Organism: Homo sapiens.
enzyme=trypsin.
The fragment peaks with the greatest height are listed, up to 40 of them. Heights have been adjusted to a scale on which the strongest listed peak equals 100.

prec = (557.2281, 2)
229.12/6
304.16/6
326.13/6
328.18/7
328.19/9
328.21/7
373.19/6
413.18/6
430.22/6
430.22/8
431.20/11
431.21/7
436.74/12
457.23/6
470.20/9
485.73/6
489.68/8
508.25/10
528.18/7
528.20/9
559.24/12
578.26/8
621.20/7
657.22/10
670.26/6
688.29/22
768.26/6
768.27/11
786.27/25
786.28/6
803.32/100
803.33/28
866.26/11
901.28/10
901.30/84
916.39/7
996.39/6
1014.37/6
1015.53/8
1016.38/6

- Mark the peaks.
  y2 +ER: 304.16
y4 +GS[+79.9663]: 528.18
y5 +E: 657.22
y6 +E: 786.27
y7 +D: 901.30
y8 +L: 1014.37
b3 +VLD: 328.19
b4 +E: 457.23
y3-H3PO4: 373.19
y5-H3PO4: 559.24
y6-H3PO4: 688.29
y6-H2O: 768.26
y7-H3PO4: 803.32
y8-H3PO4: 916.39
precursor-H3PO4++: 508.25
internal-LD: 229.12

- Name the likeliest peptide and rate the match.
  VLDEEGS[+79.9663]ER
ID confidence: near certain, 99%

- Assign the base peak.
  m/z 803.32: y7-H3PO4, the last 7 residues (DEEGSER), charge 1+ after loss of phosphoric acid.

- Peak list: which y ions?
  y2, y4, y5, y6, y7 and y8.

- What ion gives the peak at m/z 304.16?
  The peak at m/z 304.16 is assigned to y2, which represents the last 2 residues (ER), charge 1+.

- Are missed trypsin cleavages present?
  The peptide contains none.